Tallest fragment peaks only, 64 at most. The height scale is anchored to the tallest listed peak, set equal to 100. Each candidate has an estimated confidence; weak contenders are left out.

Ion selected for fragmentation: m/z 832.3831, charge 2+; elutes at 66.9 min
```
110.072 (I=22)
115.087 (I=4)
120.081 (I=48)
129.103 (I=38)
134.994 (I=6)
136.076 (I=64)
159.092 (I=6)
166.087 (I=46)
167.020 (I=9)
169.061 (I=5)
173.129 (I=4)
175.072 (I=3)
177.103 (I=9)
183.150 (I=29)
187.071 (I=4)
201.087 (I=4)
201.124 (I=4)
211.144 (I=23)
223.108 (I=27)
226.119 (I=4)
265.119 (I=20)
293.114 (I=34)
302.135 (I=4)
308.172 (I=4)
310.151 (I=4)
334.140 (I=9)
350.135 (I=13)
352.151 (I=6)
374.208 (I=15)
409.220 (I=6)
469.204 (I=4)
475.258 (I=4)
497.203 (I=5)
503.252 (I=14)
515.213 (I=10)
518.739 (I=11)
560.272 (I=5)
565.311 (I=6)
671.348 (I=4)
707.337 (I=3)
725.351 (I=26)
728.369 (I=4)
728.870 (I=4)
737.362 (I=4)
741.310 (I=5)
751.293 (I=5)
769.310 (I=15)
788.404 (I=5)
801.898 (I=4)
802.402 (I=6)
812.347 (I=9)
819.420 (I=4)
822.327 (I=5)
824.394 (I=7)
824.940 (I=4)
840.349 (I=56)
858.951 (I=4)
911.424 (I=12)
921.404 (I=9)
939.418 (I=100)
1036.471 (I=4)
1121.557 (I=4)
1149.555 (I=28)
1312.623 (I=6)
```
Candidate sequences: {"DSGDGVTHAVPIYEGF": "99%"}
Chemical formula: C74H106N18O26 | Calculated mass: 1662.7526 Da | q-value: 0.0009 | Observed mass: 1662.752 Da
Peak assignments:
m/z 110.072: H immonium
m/z 120.081: F immonium
m/z 136.076: Y immonium
m/z 166.087: y1
m/z 169.061: internal EG-18
m/z 173.129: internal VT-28
m/z 175.072: a2
m/z 183.150: internal PI-28
m/z 187.071: internal EG
m/z 201.124: internal VT
m/z 211.144: internal PI
m/z 223.108: y2
m/z 265.119: internal YE-28
m/z 293.114: internal YE
m/z 308.172: internal HAV
m/z 310.151: internal THA
m/z 334.140: y3-18
m/z 350.135: internal YEG
m/z 352.151: y3
m/z 374.208: internal PIY
m/z 409.220: internal VTHA
m/z 497.203: y4-18
m/z 503.252: internal PIYE
m/z 515.213: y4
m/z 518.739: b11^2+
m/z 560.272: internal PIYEG
m/z 707.337: y6-18
m/z 725.351: y6
m/z 769.310: b8
m/z 840.349: b9
m/z 911.424: a10
m/z 921.404: b10-18
m/z 939.418: b10
m/z 1036.471: b11
m/z 1121.557: a12
m/z 1149.555: b12
m/z 1312.623: b13

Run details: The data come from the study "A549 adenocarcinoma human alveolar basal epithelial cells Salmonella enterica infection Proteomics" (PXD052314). Species listed for the study: Escherichia coli and Homo sapiens. A549 cells infected with Salmonella enterica; MAPP proteasome-peptide isolation, proteasome pull-down and whole-cell extract; trypsin digestion for shotgun; label-free LC-MS/MS on Orbitrap Exploris 480. Conditions of this sample: strain: A549; material: cells. No protease was used to prepare these peptides. Peptides were fragmented with HCD and the spectra were recorded on Orbitrap Exploris 480.